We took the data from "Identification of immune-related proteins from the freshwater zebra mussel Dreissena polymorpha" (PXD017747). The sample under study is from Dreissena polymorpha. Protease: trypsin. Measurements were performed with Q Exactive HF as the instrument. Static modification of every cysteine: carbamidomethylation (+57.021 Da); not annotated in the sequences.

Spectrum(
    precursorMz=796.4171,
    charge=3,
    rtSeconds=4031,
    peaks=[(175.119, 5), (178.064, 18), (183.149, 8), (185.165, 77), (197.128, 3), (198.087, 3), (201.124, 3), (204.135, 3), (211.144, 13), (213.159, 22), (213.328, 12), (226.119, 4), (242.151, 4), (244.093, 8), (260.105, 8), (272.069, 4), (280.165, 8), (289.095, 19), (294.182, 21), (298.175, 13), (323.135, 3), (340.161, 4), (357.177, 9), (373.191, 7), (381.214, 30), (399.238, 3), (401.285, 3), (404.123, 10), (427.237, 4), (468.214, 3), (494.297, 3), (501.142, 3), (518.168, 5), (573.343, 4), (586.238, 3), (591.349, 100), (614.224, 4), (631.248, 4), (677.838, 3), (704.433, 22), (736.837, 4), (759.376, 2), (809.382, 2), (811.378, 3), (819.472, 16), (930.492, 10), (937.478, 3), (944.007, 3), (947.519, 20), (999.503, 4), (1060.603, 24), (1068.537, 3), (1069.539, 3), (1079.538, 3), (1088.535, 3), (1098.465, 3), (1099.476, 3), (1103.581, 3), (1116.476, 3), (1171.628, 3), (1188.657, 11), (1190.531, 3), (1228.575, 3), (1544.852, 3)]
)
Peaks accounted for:
294.182  y2
381.214  y3
494.297  y4
591.349  y5
704.433  y6
819.472  y7
947.519  y8
1060.603  y9
1188.657  y10
1544.852  y13
944.007  y16++
213.159  b2
373.191  b3
573.343  y5-H2O
930.492  y8-NH3
1171.628  y10-NH3
999.503  y17-NH3++
1079.538  y18-NH3++
185.165  a2
183.149  internal IP-CO
201.124  internal LS
211.144  internal IP
242.151  internal QI
244.093  internal QD
260.105  internal VC
280.165  internal PLS-H2O
289.095  internal CQ
298.175  internal PLS
357.177  internal IQD
404.123  internal CQD
518.168  internal CQDN
Proposed sequence: LVCQDNLNNKQIQDIPLSFK (99%)
PTMs: only the fixed ones | Chemical formula: C104H171N29O33S | Theoretical neutral mass: 2386.2315 Da | Bonds covered: 13 of 19 | Measured neutral mass: 2386.229 Da | Residues the ladder does not order: L1-V2, D5-L7, N8-K10, F19-K20